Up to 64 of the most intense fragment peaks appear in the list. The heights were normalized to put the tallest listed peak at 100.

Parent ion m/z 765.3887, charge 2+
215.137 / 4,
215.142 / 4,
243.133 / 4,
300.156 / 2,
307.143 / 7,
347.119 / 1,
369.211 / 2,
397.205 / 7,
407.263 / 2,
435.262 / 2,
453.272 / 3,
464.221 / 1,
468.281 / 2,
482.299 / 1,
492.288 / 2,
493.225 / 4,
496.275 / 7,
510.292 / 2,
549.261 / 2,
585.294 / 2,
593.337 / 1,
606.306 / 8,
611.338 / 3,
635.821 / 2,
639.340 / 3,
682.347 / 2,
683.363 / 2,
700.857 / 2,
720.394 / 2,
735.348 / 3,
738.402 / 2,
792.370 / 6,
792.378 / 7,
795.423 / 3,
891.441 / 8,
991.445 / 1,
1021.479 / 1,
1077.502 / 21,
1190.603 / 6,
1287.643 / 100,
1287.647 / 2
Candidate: ELPIGEVGELWC(cam)K
Confidence in the match: 0.99
Formula: C69H108N16O21S | Error: +2.1 ppm | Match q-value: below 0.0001 | Protein match: 3-methylmercaptopropionyl-CoA ligase (CCNA_01382, A0A0H3C6D9) | Order not shown by the fragments: C12-K13
Fragment ions: {"a2": 215.137, "b2": 243.133, "IGE internal": 300.156, "y2": 307.143, "WC(cam) internal": 347.119, "PIGE internal": 397.205, "b4-H2O": 435.262, "b4": 453.272, "a5": 482.299, "b5-H2O": 492.288, "y3": 493.225, "PIGEV internal": 496.275, "b5": 510.292, "y4": 606.306, "a6": 611.338, "b6": 639.340, "y12²⁺": 700.857, "b7-H2O": 720.394, "y5": 735.348, "b7": 738.402, "y6": 792.370, "b8": 795.423, "y7": 891.441, "y9": 1077.502, "y10": 1190.603, "y11": 1287.643}

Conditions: Sample origin: Caulobacter vibrioides NA1000. Sample details: strain: NA1000; material: whole cells. Digestion enzyme: trypsin. Recorded on timsTOF Pro.